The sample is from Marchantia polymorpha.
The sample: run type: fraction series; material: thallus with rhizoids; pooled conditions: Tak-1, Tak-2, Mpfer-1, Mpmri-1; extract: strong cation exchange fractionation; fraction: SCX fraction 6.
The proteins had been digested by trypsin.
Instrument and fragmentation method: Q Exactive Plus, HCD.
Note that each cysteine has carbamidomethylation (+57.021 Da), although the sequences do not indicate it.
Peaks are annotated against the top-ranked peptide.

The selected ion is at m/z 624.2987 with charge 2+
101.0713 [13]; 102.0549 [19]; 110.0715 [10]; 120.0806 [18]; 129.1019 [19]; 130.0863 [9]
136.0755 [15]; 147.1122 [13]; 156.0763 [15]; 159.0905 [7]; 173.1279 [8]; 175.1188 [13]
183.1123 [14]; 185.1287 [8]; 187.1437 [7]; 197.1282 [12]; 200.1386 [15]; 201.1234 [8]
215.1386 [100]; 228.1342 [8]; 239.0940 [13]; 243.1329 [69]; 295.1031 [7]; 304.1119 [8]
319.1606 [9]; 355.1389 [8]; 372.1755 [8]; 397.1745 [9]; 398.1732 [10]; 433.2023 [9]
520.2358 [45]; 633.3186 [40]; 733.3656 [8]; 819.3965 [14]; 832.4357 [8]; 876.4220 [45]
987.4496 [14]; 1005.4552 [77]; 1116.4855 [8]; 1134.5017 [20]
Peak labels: {"147.1122": "y1 +K", "319.1606": "y3 +GD", "433.2023": "y4 +N", "520.2358": "y5 +S", "633.3186": "y6 +L", "819.3965": "y7 +W", "876.4220": "y8 +G", "1005.4552": "y9 +E", "1134.5017": "y10 +E", "243.1329": "b2 +LE", "372.1755": "b3 +E", "129.1019": "y1-H2O", "130.0863": "y1-NH3", "987.4496": "y9-H2O", "1116.4855": "y10-H2O", "215.1386": "a2", "173.1279": "internal LS-CO", "183.1123": "internal LS-H2O", "201.1234": "internal LS", "102.0549": "Imm-E", "159.0905": "Imm-W"}
Best match: LEEGWLSNGDK (99%)
PTMs: none
Elemental formula: C54H82N14O20
Theoretical neutral mass: 1246.5830 Da
Mass error: -0.1 ppm
Explained intensity: 73%
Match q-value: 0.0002
From protein: Peptidyl-prolyl cis-trans isomerase (AXG93_1502s1110, A0A176WEJ2)
Protein positions: 66-76